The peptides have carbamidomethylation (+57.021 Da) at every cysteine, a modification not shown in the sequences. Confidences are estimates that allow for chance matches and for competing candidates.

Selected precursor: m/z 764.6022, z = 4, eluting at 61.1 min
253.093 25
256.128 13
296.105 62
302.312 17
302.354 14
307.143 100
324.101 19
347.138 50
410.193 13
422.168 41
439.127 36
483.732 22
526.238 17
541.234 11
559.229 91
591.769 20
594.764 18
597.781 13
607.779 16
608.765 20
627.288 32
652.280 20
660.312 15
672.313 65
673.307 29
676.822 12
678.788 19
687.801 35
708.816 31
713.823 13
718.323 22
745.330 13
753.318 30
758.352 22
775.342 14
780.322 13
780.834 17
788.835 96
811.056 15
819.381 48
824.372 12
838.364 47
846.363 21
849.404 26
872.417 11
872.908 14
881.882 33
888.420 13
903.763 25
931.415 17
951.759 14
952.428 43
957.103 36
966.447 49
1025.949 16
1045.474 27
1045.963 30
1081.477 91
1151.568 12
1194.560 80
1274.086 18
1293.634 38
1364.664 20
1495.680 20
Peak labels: 253.09 int HD | 296.11 int CY-CO | 307.14 y2 | 324.10 int CY | 347.14 b3 | 410.19 y6++ | 422.17 y3 | 439.13 int CYD | 483.73 y7++ | 541.23 y8++ | 559.23 y4 | 597.78 y9++ | 672.31 y5 | 745.33 b13++ | 780.83 b14++ | 811.06 y21+++ | 819.38 y6 | 846.36 b15++ | 849.40 y22+++ | 881.88 b16++ | 903.76 y23+++ | 931.42 b17++ | 957.10 y24+++ | 966.45 y7 | 1045.47 b19++ | 1081.48 y8 | 1151.57 y20++ | 1194.56 y9 | 1293.63 y10 | 1364.66 y11 | 1495.68 y12
Top hit: SVCYDEAGNRLHSAMAVLDFFLHDCK (confidence 99%)
Modifications: only the fixed ones
Elemental formula: C132H199N37O41S3
Calculated monoisotopic mass: 3054.3786 Da
Error: +0.3 ppm
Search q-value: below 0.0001
Stretches of unproven order: S1-V2, A7-S13, C25-K26

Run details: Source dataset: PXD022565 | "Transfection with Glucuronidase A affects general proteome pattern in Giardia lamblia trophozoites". Species: Giardia duodenalis assemblage B. Sample details: strain: WBC6; material: trophozoites; genotype: wild type (untransfected); medium: modified TYI-S-33. Digestion was done with trypsin. Data were collected with HCD fragmentation on Q Exactive HF.